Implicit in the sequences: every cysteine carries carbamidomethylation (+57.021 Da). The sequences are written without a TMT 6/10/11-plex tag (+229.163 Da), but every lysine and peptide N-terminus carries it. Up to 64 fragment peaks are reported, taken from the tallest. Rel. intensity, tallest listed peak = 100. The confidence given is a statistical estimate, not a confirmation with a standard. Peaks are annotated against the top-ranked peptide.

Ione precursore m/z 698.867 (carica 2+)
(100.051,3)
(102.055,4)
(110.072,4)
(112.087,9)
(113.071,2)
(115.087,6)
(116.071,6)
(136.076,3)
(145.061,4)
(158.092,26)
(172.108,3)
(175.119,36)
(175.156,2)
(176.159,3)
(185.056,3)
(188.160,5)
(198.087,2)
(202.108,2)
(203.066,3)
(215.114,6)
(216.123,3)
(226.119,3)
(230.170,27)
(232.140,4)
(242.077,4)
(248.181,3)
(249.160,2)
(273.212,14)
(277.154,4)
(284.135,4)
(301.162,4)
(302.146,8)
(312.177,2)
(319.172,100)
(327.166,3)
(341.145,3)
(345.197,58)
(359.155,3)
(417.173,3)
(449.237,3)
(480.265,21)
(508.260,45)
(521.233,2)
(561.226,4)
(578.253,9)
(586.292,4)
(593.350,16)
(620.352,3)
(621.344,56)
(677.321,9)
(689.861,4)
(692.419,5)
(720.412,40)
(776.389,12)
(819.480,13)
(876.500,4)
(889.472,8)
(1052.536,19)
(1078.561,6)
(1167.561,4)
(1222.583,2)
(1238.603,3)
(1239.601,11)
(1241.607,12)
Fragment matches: 175.119 y1 | 232.140 y2 | 319.172 y3 | 521.233 y5 | 578.253 y6 | 677.321 y7 | 776.389 y8 | 889.472 y9 | 1052.536 y10 | 345.197 b1 | 508.260 b2 | 621.344 b3 | 720.412 b4 | 819.480 b5 | 876.500 b6 | 1078.561 b8 | 158.092 y1-NH3 | 215.114 y2-NH3 | 301.162 y3-H2O | 302.146 y3-NH3 | 417.173 y4-NH3 | 561.226 y6-NH3 | 480.265 a2 | 593.350 a3 | 692.419 a4 | 689.861 parent-H2O^2 | 145.061 int GS | 185.056 int SD-H2O | 203.066 int SD | 249.160 int YI-CO | 277.154 int YI | 359.155 int VGSD | 112.087 imm R-NH3 | 136.076 imm Y | 230.170 whole tag
Assignment: DYIVVGSDSGR
Assignment confidence: confident, 99%
Modifications: only the fixed ones; Chemical formula: C57[13C]4H98N15[15N]O21; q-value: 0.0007; Protein's organism: Mus musculus

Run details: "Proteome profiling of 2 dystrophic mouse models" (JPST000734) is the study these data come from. Derived from Mus musculus. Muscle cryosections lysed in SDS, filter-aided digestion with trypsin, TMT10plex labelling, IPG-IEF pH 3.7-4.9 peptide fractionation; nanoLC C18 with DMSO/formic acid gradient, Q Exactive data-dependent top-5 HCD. Conditions of this sample: strain: C57BL/6 background; material: tibialis anterior muscle; health: mixed: healthy and Duchenne muscular dystrophy models; time: 16 weeks of age; multiplexed genotypes: wild type, mdx, mdx52 (3 mice each); fraction: IEF fraction 16. Protease for the digest: trypsin. Instrument: Q Exactive (fragmentation by HCD).